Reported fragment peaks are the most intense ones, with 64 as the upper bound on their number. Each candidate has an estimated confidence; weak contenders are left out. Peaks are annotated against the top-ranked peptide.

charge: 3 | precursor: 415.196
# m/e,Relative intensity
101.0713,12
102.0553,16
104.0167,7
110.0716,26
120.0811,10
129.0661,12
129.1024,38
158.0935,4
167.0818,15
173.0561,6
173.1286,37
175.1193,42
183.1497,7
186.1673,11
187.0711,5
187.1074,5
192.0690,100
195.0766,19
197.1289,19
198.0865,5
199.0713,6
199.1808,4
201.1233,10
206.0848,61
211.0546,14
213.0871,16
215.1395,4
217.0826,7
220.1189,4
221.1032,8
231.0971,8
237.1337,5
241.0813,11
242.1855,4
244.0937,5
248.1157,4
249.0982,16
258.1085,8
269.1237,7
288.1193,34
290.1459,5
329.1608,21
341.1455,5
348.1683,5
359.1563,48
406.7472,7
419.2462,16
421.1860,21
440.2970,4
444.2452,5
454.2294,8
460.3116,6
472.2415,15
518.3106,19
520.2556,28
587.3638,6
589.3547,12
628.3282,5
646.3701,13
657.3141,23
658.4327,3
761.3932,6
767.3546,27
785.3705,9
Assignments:
- 175.1193: y(1)+
- 290.1459: y(2)+
- 421.1860: y(3)+
- 520.2556: y(4)+
- 657.3141: y(5)+
- 329.1608: y(5)++
- 785.3705: y(6)+
- 158.0935: y(1)-NH3+
- 767.3546: y(6)-H2O+
- 241.0813: b(2)-H2O+
- 102.0553: a(1)+
- 231.0971: a(2)+
- 101.0713: immonium Q
- 110.0716: immonium H
Sequence: EESLQHVMDR
Match confidence: 99%
PTMs: none
Elemental formula: C50H82N16O19S
Protein: Putative HTH-type transcriptional regulator YwgB (ywgB, P71047)
Species: Bacillus subtilis
Observed mass: 1242.566 Da
Order not fixed by the main ion series: E1-L4

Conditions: The material is from Bacillus subtilis subsp. subtilis str. 168. Experimental condition: strain: 168. Digestion was done with trypsin. Instrument for these spectra: Q Exactive.